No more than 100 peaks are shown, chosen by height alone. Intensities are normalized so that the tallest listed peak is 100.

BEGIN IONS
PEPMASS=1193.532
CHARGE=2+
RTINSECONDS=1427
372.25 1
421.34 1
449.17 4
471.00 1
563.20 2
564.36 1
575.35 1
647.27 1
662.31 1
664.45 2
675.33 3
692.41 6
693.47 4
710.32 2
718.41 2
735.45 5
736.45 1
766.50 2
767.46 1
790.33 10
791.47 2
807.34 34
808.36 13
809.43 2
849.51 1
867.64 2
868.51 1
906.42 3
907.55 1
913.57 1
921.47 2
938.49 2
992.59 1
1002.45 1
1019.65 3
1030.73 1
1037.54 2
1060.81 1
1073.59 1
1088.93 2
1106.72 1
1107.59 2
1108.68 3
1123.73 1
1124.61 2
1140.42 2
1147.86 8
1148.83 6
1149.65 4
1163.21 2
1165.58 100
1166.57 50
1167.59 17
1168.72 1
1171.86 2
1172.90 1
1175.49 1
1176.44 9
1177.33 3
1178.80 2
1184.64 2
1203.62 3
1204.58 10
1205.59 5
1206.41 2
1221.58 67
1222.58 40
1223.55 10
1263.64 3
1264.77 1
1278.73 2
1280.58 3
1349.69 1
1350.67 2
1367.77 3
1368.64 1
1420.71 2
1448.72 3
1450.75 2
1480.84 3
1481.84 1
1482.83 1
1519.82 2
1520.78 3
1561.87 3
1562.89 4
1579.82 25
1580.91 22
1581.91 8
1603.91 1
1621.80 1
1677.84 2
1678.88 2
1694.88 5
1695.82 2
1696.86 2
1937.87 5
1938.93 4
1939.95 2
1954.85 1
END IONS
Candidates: {"RYEGGEDVLSDGAVATSSC[Carbamidomethyl]EQR": "99%"}
Mods: carbamidomethylation on C19
Elemental formula: C95H152N30O40S
Explained intensity: 72%
From protein: Uncharacterized protein (Tb05.1P6.750, Q57ZP8)
Position in protein: 497-518
Organism: Trypanosoma brucei
Peak identities: 449.17 = b(3), 675.33 = b(6)-NH3, 692.41 = b(6), 790.33 = b(7)-NH3, 791.47 = b(7)-NH3 M+1, 807.34 = b(7), 808.36 = b(7) M+1, 906.42 = b(8), 907.55 = b(8) M+1, 1108.68 = y(10), 1165.58 = y(11), 1166.57 = y(11) M+1, 1203.62 = b(11)-H2O, 1204.58 = b(11)-NH3, 1205.59 = b(11)-NH3 M+1, 1221.58 = b(11), 1222.58 = b(11) M+1, 1263.64 = y(12)-NH3, 1264.77 = y(12)-NH3 M+1, 1280.58 = y(12), 1367.77 = y(13), 1368.64 = y(13) M+1, 1448.72 = b(14), 1480.84 = y(14), 1481.84 = y(14) M+1, 1519.82 = b(15), 1520.78 = b(15) M+1, 1561.87 = y(15)-H2O, 1562.89 = y(15)-NH3, 1579.82 = y(15), 1580.91 = y(15) M+1, 1694.88 = y(16), 1695.82 = y(16) M+1

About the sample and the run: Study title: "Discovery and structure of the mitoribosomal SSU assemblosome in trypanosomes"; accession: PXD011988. organism=Trypanosoma brucei brucei TREU927. Recorded for this sample: strain: TREU927; material: affinity-purified mitoribosomal small subunit assembly intermediate. enzyme=trypsin. Data were collected on LTQ Orbitrap Elite. Fragments were measured at unit resolution, so match them within 0.5 m/z.